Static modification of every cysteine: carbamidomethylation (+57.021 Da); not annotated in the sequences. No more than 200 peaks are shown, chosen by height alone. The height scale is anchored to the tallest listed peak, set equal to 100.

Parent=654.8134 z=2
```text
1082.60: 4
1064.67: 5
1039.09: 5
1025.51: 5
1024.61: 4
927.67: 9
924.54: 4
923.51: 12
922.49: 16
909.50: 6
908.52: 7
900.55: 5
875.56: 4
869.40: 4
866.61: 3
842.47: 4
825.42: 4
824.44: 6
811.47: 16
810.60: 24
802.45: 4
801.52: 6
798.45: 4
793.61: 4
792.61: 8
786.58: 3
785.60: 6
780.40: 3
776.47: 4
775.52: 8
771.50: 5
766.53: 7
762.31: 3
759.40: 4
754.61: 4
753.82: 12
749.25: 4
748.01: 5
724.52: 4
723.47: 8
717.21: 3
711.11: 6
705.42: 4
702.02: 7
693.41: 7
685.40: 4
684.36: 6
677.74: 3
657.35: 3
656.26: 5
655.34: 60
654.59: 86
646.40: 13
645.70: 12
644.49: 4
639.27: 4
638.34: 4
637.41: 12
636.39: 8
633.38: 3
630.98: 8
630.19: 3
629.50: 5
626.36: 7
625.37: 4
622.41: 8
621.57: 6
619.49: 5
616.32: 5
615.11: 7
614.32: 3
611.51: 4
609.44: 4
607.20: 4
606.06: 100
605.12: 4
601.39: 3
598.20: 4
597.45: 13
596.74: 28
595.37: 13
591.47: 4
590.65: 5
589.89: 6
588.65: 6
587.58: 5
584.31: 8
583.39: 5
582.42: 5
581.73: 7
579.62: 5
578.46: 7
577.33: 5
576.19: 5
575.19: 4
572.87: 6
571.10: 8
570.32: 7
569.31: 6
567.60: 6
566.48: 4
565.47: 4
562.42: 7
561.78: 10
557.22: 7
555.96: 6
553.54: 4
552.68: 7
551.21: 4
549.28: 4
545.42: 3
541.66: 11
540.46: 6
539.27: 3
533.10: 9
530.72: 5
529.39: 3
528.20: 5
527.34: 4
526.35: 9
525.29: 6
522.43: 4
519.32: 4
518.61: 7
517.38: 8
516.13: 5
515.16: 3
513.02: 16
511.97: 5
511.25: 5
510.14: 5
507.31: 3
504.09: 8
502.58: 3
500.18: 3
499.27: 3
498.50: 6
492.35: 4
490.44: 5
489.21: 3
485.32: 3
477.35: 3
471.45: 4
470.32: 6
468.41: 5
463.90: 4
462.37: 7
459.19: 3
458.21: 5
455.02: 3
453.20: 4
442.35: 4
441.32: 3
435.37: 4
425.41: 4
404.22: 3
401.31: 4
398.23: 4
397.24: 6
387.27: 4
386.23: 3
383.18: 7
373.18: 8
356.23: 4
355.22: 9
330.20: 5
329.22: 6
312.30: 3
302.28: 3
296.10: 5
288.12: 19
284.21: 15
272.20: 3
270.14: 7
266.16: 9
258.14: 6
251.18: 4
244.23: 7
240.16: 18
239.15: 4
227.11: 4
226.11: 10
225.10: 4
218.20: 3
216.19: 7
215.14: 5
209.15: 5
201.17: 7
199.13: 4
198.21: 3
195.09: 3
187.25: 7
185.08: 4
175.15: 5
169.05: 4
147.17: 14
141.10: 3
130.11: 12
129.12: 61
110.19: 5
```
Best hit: ADTISKS(+79.97)ELHK
Posterior probability: 0.95
Formula: C52H90N15O22P
Precursor error: +0.0 ppm
Matched intensity: 25%
Backbone bonds with an ion: 7 of 10
Protein: Septin-8 (SEPTIN8, Q92599)
Position in protein: 188-198
Organism: Homo sapiens
Residues whose order the peaks leave open: A1-D2, S5-S7
Fragment assignments: [(110.19, "imm H"), (129.12, "y1-H2O"), (147.17, "y1"), (266.16, "y2-H2O"), (270.14, "b3-H2O"), (284.21, "y2"), (288.12, "b3"), (397.24, "y3"), (401.31, "b4"), (526.35, "y4"), (527.34, "y4 isotope"), (533.10, "b10-H3PO4++"), (561.78, "y9++"), (595.37, "y5-H3PO4"), (606.06, "p-H3PO4++"), (645.70, "p-H2O++"), (723.47, "y6-H3PO4"), (724.52, "y6-H3PO4 isotope"), (810.60, "y7-H3PO4"), (811.47, "y7-H3PO4 isotope"), (927.67, "b9-H3PO4"), (1024.61, "y9-H3PO4"), (1025.51, "b9")]

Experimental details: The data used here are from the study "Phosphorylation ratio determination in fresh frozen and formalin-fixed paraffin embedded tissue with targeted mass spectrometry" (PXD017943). The sample under study is from Homo sapiens. The sample: material: fresh frozen brain tissue; clinical group: normal brain. Instrument for these spectra: Orbitrap Fusion Lumos. Fragments were measured at unit resolution, so match them within 0.5 m/z.